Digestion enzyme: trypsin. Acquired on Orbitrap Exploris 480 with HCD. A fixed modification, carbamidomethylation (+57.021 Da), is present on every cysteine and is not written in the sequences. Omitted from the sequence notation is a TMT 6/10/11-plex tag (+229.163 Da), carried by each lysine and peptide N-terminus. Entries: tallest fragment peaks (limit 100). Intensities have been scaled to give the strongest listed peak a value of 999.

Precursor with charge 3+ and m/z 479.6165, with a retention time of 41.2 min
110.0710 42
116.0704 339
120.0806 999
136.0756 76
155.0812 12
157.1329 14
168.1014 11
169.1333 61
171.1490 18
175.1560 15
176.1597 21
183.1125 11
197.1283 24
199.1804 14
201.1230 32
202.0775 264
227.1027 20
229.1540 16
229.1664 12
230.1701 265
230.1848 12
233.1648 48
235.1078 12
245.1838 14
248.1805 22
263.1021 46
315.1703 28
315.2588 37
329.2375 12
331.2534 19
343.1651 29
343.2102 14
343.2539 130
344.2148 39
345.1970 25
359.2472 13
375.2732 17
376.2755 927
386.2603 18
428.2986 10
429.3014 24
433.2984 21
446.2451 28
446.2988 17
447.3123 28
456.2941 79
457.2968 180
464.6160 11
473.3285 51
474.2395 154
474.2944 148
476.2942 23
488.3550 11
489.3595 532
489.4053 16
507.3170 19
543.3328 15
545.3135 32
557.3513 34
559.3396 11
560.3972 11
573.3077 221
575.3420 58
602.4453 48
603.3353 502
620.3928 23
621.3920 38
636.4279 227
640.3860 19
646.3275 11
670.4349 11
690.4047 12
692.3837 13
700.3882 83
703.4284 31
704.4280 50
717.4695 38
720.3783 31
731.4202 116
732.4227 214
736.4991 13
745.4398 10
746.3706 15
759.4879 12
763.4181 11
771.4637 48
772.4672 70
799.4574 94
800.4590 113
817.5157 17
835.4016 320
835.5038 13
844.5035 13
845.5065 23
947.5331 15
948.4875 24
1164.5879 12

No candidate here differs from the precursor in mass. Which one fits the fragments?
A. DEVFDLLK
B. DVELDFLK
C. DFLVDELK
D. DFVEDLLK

Option A.

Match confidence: 0.98
Peak annotations:
- 120.0806: immonium F
- 230.1701: tag ion
- 235.1078: int(FD-CO)
- 245.1838: y2++
- 263.1021: int(FD)
- 345.1970: b1
- 359.2472: y1-NH3
- 376.2755: y1
- 446.2451: a2
- 474.2395: b2
- 489.3595: y2
- 545.3135: a3
- 573.3077: b3
- 602.4453: y3
- 692.3837: a4
- 717.4695: y4
- 720.3783: b4
- 835.4016: b5
- 948.4875: b6